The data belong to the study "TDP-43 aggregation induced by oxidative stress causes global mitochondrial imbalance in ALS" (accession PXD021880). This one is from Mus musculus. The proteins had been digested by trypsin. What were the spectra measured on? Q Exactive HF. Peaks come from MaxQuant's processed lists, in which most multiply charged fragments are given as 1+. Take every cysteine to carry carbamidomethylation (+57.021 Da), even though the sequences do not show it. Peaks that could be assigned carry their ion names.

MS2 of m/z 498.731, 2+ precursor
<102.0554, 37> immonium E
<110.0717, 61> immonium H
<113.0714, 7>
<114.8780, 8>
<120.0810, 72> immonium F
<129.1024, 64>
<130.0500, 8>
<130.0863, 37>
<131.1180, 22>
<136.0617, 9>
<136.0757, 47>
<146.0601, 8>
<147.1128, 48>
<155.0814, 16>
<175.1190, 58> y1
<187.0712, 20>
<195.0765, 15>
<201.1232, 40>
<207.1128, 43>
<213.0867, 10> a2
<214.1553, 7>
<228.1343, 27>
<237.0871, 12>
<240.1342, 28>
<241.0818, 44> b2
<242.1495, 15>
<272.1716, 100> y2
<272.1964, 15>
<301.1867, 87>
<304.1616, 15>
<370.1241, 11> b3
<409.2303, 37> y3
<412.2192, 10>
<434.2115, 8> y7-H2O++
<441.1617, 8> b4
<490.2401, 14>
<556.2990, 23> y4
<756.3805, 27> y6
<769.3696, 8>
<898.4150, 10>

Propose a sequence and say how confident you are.
[Gln->pyro-Glu]-QEEAFHPR
Confidence: firm